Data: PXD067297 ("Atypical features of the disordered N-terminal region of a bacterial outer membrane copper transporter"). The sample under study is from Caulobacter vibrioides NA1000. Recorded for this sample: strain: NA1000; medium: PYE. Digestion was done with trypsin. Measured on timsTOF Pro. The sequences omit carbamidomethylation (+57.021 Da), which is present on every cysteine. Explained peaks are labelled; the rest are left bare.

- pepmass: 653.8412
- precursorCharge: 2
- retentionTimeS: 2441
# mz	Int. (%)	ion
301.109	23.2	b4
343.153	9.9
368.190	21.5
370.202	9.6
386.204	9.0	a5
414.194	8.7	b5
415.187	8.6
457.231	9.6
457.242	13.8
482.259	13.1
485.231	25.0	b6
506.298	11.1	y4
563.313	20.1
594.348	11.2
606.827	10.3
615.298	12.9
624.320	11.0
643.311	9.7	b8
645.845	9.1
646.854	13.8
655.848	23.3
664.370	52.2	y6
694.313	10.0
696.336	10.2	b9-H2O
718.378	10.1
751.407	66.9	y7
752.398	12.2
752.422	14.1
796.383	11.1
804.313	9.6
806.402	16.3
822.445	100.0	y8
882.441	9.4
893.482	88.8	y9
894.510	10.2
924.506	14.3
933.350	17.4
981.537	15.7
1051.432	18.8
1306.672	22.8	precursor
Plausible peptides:
1. ADGGLAASASAIFR, probable
PTMs: none; Theoretical neutral mass: 1305.6677 Da; Error: +0.1 ppm; Bonds covered: 6 of 13; Measured neutral mass: 1305.668 Da; Order not shown by the fragments: A1-G4, A9-S10, A11-R14